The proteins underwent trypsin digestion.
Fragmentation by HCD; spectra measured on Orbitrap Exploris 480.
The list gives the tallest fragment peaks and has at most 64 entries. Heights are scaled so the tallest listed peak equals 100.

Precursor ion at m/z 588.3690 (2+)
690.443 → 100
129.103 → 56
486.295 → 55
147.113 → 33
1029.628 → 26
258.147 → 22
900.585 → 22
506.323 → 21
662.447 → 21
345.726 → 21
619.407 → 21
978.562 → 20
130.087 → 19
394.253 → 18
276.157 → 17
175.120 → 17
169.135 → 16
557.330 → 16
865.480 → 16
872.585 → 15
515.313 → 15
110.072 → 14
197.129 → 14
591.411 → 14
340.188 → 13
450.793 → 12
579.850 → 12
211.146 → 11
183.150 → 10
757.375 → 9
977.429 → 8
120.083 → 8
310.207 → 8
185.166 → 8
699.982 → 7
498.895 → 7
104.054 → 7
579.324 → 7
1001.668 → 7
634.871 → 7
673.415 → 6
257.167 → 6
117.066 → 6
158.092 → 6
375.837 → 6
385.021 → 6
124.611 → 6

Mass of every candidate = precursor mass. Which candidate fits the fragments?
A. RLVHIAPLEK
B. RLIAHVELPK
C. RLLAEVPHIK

Answer: A
Matches among the b and y ions: 14 for A, 6 for B and 3 for C.

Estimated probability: 99%
Peak labels:
* 690.443 = b6
* 129.103 = y1-H2O
* 486.295 = y4
* 147.113 = y1
* 1029.628 = b9
* 258.147 = y2-H2O
* 900.585 = b8
* 506.323 = b4
* 662.447 = a6
* 345.726 = b6^2
* 619.407 = b5
* 130.087 = y1-NH3
* 394.253 = b7^2
* 276.157 = y2
* 557.330 = y5
* 872.585 = a8
* 515.313 = b9^2
* 110.072 = imm(H)
* 591.411 = a5
* 340.188 = int PLE
* 450.793 = b8^2
* 579.850 = precursor-NH3^2
* 211.146 = int PL
* 183.150 = int PL-CO
* 310.207 = b5^2
* 673.415 = b6-NH3